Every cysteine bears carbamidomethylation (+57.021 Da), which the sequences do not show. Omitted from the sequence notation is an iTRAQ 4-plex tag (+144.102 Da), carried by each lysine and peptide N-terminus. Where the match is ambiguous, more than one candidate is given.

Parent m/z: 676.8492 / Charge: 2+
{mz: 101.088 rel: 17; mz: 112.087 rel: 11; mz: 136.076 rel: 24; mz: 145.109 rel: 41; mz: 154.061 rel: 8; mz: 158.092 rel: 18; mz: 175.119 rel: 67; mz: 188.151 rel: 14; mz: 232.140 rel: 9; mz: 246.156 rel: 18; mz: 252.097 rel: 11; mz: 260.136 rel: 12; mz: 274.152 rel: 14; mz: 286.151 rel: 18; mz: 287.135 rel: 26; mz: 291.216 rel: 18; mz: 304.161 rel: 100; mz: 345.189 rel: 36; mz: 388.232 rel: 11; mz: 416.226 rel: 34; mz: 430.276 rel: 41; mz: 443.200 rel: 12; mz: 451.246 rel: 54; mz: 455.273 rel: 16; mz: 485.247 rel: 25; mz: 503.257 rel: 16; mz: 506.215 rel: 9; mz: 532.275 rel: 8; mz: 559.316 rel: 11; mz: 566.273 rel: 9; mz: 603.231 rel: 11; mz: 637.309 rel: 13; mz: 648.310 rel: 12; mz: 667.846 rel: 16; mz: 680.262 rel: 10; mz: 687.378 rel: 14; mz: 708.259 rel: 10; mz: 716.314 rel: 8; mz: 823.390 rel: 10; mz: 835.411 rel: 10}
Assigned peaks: imm(R-NH3) 112.087, imm(Y) 136.076, cleaved tag 145.109, y1-NH3 158.092, y1 175.119, y2 246.156, b1 274.152, b2 345.189, a3 388.232, b3 416.226, y4 430.276, b4-H2O 485.247, b4 503.257, y5 559.316, b5-H2O 648.310, parent-H2O(2+) 667.846, y6 687.378
Candidate peptides:
* EAASYQEALAR | 0.99
Molecular formula: C55[13C]3H93N16[15N]O20 | Error: -1.1 ppm | Bonds covered: 9 of 10 | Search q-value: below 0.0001 | From protein: Glial fibrillary acidic protein (GFAP, P14136) | Measured neutral mass: 1351.684 Da

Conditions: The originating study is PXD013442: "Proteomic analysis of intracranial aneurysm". The sample was sourced from Homo sapiens. Peptides were produced with trypsin as the protease. Spectra from LTQ Orbitrap, fragmentation method HCD.